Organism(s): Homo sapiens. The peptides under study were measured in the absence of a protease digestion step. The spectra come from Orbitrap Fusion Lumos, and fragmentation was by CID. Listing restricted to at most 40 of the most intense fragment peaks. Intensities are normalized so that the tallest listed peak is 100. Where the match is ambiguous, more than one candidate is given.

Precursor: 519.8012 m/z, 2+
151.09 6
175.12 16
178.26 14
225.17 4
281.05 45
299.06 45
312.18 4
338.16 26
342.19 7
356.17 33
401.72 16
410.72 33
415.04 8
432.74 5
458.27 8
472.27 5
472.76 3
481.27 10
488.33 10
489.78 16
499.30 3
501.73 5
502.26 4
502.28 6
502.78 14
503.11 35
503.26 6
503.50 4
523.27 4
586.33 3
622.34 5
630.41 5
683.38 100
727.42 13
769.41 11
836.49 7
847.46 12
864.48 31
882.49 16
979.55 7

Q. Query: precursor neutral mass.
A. It comes to 1037.588 Da, via (m/z − 1.00728) × 2.

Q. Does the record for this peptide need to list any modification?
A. No, there is none to report.

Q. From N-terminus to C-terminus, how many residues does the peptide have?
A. It contains 8 residues.

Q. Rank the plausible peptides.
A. RLFVPNHR (confidence 0.99)

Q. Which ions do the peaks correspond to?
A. 175.12 = y1+, 312.18 = y2+, 432.74 = b7++, 499.30 = b4-NH3+, 523.27 = y4+, 622.34 = y5+, 727.42 = b6+, 769.41 = y6+, 836.49 = a7+, 847.46 = b7-NH3+, 864.48 = b7+, 882.49 = y7+